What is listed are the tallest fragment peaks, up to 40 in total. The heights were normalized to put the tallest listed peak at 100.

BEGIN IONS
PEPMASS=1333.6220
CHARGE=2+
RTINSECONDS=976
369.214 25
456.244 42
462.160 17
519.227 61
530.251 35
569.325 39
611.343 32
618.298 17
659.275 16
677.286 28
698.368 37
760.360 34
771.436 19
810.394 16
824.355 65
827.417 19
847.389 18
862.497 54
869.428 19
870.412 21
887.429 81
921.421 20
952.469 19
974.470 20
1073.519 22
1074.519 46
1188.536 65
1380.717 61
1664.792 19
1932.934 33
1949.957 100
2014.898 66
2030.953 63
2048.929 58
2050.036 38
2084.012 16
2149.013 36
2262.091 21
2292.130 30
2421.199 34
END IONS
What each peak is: 519.23 [y4]; 618.30 [y5]; 887.43 [y8]; 974.47 [y9]; 1073.52 [y10]; 1380.72 [y13]; 530.25 [b5]; 677.29 [b6]; 824.36 [b7]; 921.42 [b8]; 2048.93 [b19]; 1074.52 [b20++]; 869.43 [y8-H2O]; 659.28 [b6-H2O]; 760.36 [b7-CH4SO]; 1188.54 [b11-H3PO4]; 2030.95 [b19-H2O]; 2050.04 [b20-H3PO4]; 2292.13 [b22-H3PO4]; 2421.20 [b23-H3PO4]; 369.21 [int(PTAV)]; 462.16 [int(NAEM[Oxidation])]
Best match: SKNAEM[Oxidation]FPS[Phospho]PTPPLVSPTAVIEEE (confidence 0.60) or SKNAEM[Oxidation]FPSPT[Phospho]PPLVSPTAVIEEE (confidence 0.40)
Same sequence; the site is what is uncertain.
Protein match: Protein SRL3 (SRL3, P36167)
Location: 90-113
Taxon: Saccharomyces cerevisiae
Precursor neutral mass: 2665.229 Da

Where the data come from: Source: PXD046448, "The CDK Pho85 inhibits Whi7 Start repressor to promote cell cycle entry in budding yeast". Source species: Saccharomyces cerevisiae. Phosphoproteomics of budding yeast comparing wild-type and pho85 deletion cells expressing GAL1-driven WHI7-HA induced with beta-estradiol. Whi7 was immunoprecipitated and phosphopeptides were enriched to find Pho85-dependent phosphorylation. Sample details: genotype: wild type; method: TiO2 phospho enrichment, timsTOF Flex ddaPASEF. Enzymatic digestion was performed using trypsin.